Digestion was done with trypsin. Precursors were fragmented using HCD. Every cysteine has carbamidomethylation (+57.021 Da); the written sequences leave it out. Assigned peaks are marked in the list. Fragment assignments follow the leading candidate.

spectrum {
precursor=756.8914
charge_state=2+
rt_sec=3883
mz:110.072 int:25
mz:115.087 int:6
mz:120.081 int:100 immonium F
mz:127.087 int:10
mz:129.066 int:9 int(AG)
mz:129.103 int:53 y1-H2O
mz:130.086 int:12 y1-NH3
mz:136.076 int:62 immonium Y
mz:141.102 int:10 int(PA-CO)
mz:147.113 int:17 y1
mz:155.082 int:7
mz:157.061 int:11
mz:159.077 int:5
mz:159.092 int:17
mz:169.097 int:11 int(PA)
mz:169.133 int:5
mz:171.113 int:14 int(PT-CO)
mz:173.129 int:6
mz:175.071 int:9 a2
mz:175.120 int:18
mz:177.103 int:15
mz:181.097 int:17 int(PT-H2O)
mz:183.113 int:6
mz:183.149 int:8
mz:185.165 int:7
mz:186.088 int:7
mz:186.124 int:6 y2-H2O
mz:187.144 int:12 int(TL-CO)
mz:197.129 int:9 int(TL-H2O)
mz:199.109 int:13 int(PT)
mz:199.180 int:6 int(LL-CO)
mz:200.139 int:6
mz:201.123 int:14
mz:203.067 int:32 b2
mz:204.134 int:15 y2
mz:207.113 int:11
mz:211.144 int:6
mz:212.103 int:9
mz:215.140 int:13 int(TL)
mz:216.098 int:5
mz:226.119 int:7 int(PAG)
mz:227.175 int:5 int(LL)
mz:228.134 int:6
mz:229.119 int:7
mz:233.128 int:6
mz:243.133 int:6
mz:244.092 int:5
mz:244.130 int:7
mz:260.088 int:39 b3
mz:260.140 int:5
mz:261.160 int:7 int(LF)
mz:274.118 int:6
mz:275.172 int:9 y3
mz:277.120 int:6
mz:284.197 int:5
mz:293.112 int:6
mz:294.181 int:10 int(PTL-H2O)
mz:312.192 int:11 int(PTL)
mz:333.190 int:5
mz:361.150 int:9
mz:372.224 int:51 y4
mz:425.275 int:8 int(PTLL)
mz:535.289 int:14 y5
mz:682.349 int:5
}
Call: SDGFPTLLFYPAGK (prob. 80%); else SDGFPTIIFYPAGK (prob. 15%)